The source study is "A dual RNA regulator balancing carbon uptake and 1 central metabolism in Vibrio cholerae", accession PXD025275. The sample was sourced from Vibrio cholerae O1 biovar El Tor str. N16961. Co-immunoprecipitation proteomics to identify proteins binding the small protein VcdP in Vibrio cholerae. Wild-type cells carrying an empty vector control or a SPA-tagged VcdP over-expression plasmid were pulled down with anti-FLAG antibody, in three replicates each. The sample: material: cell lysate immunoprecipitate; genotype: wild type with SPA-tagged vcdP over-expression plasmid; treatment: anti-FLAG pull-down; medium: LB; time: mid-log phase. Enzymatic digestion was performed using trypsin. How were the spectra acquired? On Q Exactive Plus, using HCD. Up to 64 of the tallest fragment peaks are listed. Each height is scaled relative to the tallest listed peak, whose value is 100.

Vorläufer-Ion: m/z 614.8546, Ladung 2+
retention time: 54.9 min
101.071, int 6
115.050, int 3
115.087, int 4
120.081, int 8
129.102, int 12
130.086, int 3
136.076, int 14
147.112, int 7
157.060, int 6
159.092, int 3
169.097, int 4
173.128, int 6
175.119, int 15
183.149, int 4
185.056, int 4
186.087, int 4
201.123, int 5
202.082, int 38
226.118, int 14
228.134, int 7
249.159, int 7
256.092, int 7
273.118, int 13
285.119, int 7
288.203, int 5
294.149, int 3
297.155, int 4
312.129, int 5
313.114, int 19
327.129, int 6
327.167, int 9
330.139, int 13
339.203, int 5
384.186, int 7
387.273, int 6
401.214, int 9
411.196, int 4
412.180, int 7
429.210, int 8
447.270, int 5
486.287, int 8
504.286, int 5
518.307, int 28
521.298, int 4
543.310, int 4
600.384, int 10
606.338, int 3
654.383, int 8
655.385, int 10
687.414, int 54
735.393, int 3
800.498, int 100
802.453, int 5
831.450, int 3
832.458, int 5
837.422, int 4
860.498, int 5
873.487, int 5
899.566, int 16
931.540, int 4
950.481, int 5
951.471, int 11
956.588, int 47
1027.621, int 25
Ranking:
1. SNAGVISNVVLR [99%]
Mods: none; Monoisotopic mass: 1227.6935 Da; Share of listed intensity explained: 63%; Bond coverage: 9 of 11; Observed mass: 1227.695 Da; Order not shown by the fragments: S1-N2, N8-V9
Fragment assignments:
101.071, int 6 unknown
115.050, int 3 unknown
115.087, int 4 unknown
120.081, int 8 unknown
129.102, int 12 unknown
130.086, int 3 unknown
136.076, int 14 unknown
147.112, int 7 unknown
157.060, int 6 unknown
159.092, int 3 unknown
169.097, int 4 unknown
173.128, int 6 IS-28 internal
175.119, int 15 y1
183.149, int 4 unknown
185.056, int 4 b2-17
186.087, int 4 NA internal
201.123, int 5 IS internal
202.082, int 38 b2
226.118, int 14 unknown
228.134, int 7 AGV internal
249.159, int 7 unknown
256.092, int 7 b3-17
273.118, int 13 b3
285.119, int 7 unknown
288.203, int 5 y2
294.149, int 3 unknown
297.155, int 4 unknown
312.129, int 5 b4-18
313.114, int 19 b4-17
327.129, int 6 unknown
327.167, int 9 unknown
330.139, int 13 b4
339.203, int 5 unknown
384.186, int 7 unknown
387.273, int 6 y3
401.214, int 9 a5
411.196, int 4 b5-18
412.180, int 7 b5-17
429.210, int 8 b5
447.270, int 5 unknown
486.287, int 8 unknown
504.286, int 5 unknown
518.307, int 28 unknown
521.298, int 4 unknown
543.310, int 4 unknown
600.384, int 10 y5
606.338, int 3 precursor-17(2+)
654.383, int 8 unknown
655.385, int 10 unknown
687.414, int 54 y6
735.393, int 3 unknown
800.498, int 100 y7
802.453, int 5 unknown
831.450, int 3 unknown
832.458, int 5 unknown
837.422, int 4 unknown
860.498, int 5 unknown
873.487, int 5 unknown
899.566, int 16 y8
931.540, int 4 unknown
950.481, int 5 unknown
951.471, int 11 unknown
956.588, int 47 y9
1027.621, int 25 y10